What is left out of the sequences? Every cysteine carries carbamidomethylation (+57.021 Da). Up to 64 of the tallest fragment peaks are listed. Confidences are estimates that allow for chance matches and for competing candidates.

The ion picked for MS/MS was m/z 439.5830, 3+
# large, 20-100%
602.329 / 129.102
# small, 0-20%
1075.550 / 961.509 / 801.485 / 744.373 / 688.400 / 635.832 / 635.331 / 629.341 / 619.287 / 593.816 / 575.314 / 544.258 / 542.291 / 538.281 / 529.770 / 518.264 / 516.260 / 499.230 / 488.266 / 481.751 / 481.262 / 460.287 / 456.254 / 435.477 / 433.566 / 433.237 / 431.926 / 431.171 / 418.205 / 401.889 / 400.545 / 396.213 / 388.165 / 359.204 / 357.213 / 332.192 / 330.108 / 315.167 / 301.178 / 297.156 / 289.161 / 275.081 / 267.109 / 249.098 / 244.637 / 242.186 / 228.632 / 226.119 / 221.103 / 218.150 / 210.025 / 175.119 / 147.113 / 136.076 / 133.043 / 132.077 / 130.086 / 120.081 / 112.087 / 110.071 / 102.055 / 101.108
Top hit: IKNCIIDKNAK 99%
Modified residues: only the fixed ones
Chemical formula: C56H101N17O17S
Theoretical neutral mass: 1315.7282 Da
Mass error: -0.8 ppm
Backbone bonds with an ion: 10 of 10
Source protein: Glucose-1-phosphate adenylyltransferase large subunit 2, chloroplastic (APL2, P55230)
Protein's organism: Arabidopsis thaliana
What each peak is: 101.108: imm K; 129.102: y1-H2O; 130.086: y1-NH3; 133.043: imm C(cam); 147.113: y1; 218.150: y2; 242.186: b2; 332.192: y3; 357.213: internal-IDK; 388.165: internal-NCI; 401.889: y10+++; 460.287: y4; 481.262: y8++; 488.266: a4; 499.230: b4-NH3; 516.260: b4; 529.770: y9-NH3++; 538.281: y9++; 575.314: y5; 593.816: y10-NH3++; 602.329: y10++; 629.341: b5; 688.400: y6; 801.485: y7; 961.509: y8; 1075.550: y9

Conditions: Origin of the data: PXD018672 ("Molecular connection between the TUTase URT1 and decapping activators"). The sample is from Arabidopsis thaliana. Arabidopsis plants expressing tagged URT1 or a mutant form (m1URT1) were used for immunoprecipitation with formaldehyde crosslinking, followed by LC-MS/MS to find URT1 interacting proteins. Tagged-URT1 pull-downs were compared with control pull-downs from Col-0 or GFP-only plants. Anti-myc or anti-GFP magnetic bead IP from flower extracts, formaldehyde crosslinking in some; trypsin digestion; nanoLC-MS/MS on Q Exactive+ or TripleTOF 5600; spectral count quantification.